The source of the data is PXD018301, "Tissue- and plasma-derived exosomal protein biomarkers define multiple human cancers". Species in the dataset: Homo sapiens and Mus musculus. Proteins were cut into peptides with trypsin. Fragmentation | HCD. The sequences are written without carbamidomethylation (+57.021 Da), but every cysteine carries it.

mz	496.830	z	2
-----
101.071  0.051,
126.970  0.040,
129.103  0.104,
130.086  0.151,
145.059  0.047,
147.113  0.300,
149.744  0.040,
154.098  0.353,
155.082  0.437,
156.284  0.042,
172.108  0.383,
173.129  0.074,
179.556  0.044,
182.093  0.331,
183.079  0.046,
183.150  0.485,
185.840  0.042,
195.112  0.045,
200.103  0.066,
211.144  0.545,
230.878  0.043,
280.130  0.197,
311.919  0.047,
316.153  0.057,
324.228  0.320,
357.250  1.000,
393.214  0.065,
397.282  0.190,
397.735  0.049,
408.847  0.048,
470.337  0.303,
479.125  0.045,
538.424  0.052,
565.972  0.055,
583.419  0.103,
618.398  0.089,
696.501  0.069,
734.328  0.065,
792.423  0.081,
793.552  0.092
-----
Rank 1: QAPLIIPLK
Match probability: 99%
Calculated monoisotopic mass: 991.6430 Da; Share of listed intensity explained: 74%; Bonds covered: 6 of 8; Order not fixed by the main ion series: Q1-A2, P7-L8
Peak annotations:
| m/z | ion |
|---|---|
| 101.07 | a1 |
| 129.10 | y1-H2O |
| 130.09 | y1-NH3 |
| 147.11 | y1 |
| 172.11 | a2 |
| 182.09 | b2-H2O |
| 183.08 | b2-NH3 |
| 183.15 | int PL-CO |
| 200.10 | b2 |
| 211.14 | int PL |
| 280.13 | b3-NH3 |
| 324.23 | int PLI |
| 357.25 | y3 |
| 393.21 | b4-NH3 |
| 397.28 | y7(2+) |
| 470.34 | y4 |
| 583.42 | y5 |
| 618.40 | b6-H2O |
| 696.50 | y6 |
| 793.55 | y7 |